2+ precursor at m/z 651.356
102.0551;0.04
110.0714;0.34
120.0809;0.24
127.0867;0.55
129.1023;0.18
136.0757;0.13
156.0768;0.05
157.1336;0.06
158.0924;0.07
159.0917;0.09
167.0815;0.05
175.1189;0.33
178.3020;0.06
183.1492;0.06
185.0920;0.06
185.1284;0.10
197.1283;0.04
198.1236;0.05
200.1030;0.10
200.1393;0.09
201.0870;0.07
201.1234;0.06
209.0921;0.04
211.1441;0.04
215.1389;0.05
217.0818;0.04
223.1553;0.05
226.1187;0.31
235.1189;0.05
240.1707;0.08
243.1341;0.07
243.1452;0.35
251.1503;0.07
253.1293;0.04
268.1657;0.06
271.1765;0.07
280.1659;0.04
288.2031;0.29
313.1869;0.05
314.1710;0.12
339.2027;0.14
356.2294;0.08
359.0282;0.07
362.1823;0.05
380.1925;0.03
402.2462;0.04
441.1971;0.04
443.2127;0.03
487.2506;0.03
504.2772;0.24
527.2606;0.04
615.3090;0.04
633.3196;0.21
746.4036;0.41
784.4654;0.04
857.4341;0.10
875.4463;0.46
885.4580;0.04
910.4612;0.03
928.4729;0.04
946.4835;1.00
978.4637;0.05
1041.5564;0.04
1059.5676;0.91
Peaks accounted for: 175.1189 (y1 +R) | 288.2031 (y2 +I) | 504.2772 (y4 +SE) | 633.3196 (y5 +E) | 746.4036 (y6 +L) | 875.4463 (y7 +E) | 946.4835 (y8 +A) | 1059.5676 (y9 +L) | 243.1452 (b2 +AK[+43.0058]) | 356.2294 (b3 +L) | 158.0924 (y1-NH3) | 271.1765 (y2-NH3) | 487.2506 (y4-NH3) | 615.3090 (y5-H2O) | 857.4341 (y7-H2O) | 928.4729 (y8-H2O) | 1041.5564 (y9-H2O) | 226.1187 (b2-NH3) | 339.2027 (b3-NH3) | 157.1336 (internal LA-CO) | 185.1284 (internal LA) | 201.0870 (internal AE) | 215.1389 (internal EL-CO) | 217.0818 (internal ES) | 243.1341 (internal EL) | 314.1710 (internal LAE) | 443.2127 (internal AELE) | 102.0551 (E immonium)
Shortlist: {"AK[+43.0058]LAELESEIR": 0.85, "[+43.0058]-AKLAELESEIR": 0.05}
Too few site-determining ions to place the modification firmly.
Mods: carbamylation on K2
Chemical formula: C55H96N16O20
Monoisotopic mass: 1300.6987 Da
Intensity explained: 65%
Source protein: Myosin motor domain-containing protein (O3P69_018921, A0AAW0SHC1)
Protein positions: 1459-1469
Organism: Scylla paramamosain
Measured neutral mass: 1300.697 Da
Residues whose order the peaks leave open: A1-K2, S8-E9

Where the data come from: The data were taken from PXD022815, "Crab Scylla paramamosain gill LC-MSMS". This sample is of Scylla paramamosain origin. For digestion, trypsin was used. Precursors were fragmented using HCD; instrument: Orbitrap Fusion Lumos.